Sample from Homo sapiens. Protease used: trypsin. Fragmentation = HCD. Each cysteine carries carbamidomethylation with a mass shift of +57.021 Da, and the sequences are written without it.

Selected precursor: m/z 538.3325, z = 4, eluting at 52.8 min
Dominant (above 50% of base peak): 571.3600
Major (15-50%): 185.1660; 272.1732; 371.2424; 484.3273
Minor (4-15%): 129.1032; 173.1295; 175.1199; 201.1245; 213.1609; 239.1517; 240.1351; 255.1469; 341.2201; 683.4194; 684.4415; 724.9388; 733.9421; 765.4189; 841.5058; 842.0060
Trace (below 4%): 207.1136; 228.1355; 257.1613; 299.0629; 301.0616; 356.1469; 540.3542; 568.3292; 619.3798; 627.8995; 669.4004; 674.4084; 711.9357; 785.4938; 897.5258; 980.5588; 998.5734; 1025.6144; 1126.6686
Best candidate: LVQKAELVRLSQTLSLVPR
Conf.: 99%
PTMs: none | Monoisotopic mass: 2149.2947 Da | Precursor error: +2.9 ppm | Cleavages seen: 12 of 18 | Protein: Galactosylgalactosylxylosylprotein 3-beta-glucuronosyltransferase 3 (B3GAT3, O94766) | Protein positions: 87-105 | Species: Homo sapiens | Neutral mass: 2149.301 Da | Order not fixed by the main ion series: L1-V2, L7-Q12
Peak annotations: int LS-CO 173.1295 | y1 175.1199 | a2 185.1660 | int LS 201.1245 | b2 213.1609 | int VQ 228.1355 | y2-NH3 255.1469 | int QK 257.1613 | y2 272.1732 | b3 341.2201 | y3 371.2424 | y4 484.3273 | b5 540.3542 | y5 571.3600 | b6 669.4004 | b12-H2O²⁺ 674.4084 | b12²⁺ 683.4194 | y6 684.4415 | b13-H2O²⁺ 724.9388 | b13²⁺ 733.9421 | y7 785.4938 | y15²⁺ 841.5058 | y15²⁺ M+1 842.0060